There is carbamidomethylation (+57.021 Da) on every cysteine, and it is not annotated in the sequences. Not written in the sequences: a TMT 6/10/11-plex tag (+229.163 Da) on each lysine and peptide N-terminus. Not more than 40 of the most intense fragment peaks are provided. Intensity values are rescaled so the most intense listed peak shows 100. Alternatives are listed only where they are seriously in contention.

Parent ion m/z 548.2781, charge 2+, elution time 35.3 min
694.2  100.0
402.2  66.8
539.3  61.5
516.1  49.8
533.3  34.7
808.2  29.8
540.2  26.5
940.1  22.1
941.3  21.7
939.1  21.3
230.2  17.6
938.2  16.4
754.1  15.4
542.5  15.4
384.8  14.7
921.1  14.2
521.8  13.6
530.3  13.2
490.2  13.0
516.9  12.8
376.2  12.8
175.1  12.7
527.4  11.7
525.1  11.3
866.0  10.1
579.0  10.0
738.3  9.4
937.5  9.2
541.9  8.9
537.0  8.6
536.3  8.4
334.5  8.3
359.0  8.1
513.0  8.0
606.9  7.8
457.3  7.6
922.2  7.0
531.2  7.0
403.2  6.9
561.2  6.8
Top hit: SMMDNIR
Certainty: very likely, 90%
Other candidates: n/a
Intensity explained: 39%
Bond coverage: 4 of 6
Protein's organism: Mus musculus
Residues the ladder does not order: S1-M3
Explained peaks:
694.2,b4
402.2,y3
539.3,precursor-H2O^2
808.2,b5
175.1,y1
579.0,b3
403.2,y3+i
561.2,b3-H2O

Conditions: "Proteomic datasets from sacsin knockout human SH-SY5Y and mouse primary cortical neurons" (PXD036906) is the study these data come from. Sample from Mus musculus. Proteins were cut into peptides with trypsin. Peptide fragmentation: CID. Expect fragment mass errors of up to 0.5 m/z.